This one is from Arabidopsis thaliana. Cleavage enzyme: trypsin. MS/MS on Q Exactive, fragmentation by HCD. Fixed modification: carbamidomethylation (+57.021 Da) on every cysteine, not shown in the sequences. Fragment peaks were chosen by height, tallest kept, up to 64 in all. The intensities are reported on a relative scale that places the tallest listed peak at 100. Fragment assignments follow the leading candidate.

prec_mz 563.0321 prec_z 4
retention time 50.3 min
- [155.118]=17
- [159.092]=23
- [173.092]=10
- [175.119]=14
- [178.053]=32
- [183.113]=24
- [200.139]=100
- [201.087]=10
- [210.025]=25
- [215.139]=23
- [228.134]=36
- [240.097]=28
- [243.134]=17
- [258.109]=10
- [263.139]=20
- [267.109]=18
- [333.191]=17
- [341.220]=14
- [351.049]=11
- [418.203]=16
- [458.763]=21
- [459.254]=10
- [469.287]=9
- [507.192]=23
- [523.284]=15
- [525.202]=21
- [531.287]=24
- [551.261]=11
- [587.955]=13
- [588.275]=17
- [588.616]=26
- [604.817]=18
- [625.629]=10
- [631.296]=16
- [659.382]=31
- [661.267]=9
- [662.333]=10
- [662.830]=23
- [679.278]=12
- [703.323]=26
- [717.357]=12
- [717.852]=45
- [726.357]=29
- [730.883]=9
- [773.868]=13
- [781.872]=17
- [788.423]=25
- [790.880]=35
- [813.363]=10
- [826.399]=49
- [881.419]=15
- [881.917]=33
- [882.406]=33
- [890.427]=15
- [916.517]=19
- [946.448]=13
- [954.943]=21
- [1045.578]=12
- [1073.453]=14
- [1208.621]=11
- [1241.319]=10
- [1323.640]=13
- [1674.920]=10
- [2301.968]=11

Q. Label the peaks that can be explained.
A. 175.12 -> y1 +R, 418.20 -> y3 +NE, 531.29 -> y4 +L, 659.38 -> y5 +K, 788.42 -> y6 +E, 916.52 -> y7 +K, 458.76 -> y7 2+, 523.28 -> y8 2+ +E, 1208.62 -> y9 +Y, 604.82 -> y9 2+, 1323.64 -> y10 +D, 662.33 -> y10 2+, 726.36 -> y11 2+ +Q, 790.88 -> y12 2+ +E, 826.40 -> y13 2+ +A, 551.26 -> y13 3+, 890.43 -> y14 2+ +Q, 954.94 -> y15 2+ +E, 228.13 -> b2 +NL, 341.22 -> b3 +I, 717.36 -> y11-H2O 2+, 717.85 -> y11-NH3 2+, 781.87 -> y12-H2O 2+, 881.42 -> y14-H2O 2+, 881.92 -> y14-NH3 2+, 200.14 -> a2, 173.09 -> internal AE-CO, 201.09 -> internal AE, 215.14 -> internal IE-CO, 240.10 -> internal EQ-H2O, 243.13 -> internal IE, 258.11 -> internal EQ

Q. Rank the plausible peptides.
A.
1) NLIEQAEQDYEKEKLNER	99%

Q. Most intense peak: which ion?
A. m/z 200.139 is a2: the first 2 residues (NL), charge 1+, minus CO.